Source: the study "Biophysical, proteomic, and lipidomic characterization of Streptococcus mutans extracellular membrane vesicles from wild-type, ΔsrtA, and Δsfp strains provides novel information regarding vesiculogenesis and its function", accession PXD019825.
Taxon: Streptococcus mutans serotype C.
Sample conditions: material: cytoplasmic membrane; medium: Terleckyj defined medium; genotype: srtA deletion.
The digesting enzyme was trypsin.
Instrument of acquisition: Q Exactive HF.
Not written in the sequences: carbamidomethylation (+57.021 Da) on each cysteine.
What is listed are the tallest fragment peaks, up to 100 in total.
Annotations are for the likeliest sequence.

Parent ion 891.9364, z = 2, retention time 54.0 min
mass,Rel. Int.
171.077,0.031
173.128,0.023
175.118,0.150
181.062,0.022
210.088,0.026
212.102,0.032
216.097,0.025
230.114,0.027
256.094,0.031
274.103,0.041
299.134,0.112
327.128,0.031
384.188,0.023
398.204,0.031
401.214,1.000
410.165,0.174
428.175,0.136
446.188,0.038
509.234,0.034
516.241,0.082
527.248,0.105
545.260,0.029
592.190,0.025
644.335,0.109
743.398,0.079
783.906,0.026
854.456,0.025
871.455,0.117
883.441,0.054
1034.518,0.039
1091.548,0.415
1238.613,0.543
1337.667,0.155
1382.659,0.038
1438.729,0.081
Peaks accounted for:
ion	m/z
y1	175.12
internal-GAT-H2O	212.10
internal-SGA	216.10
internal-GAT	230.11
b3-H2O	256.09
b3	274.10
b4-H2O	327.13
y3-NH3	384.19
y3	401.21
b5-H2O	428.18
b5	446.19
y4	516.24
b6-H2O	527.25
b6	545.26
y5	644.34
y6	743.40
y7	871.46
y8	1034.52
y9	1091.55
y10	1238.61
b13	1382.66
y12	1438.73
Peptide candidates:
- ESGATVFGYQVKDPER (99%)
Modified residues: none | Chemical formula: C78H119N21O27 | Calculated mass: 1781.8584 Da | Bond coverage: 12 of 15 | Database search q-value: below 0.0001 | Organism: Streptococcus mutans | Neutral mass: 1781.858 Da | Residues the ladder does not order: E1-G3, P14-E15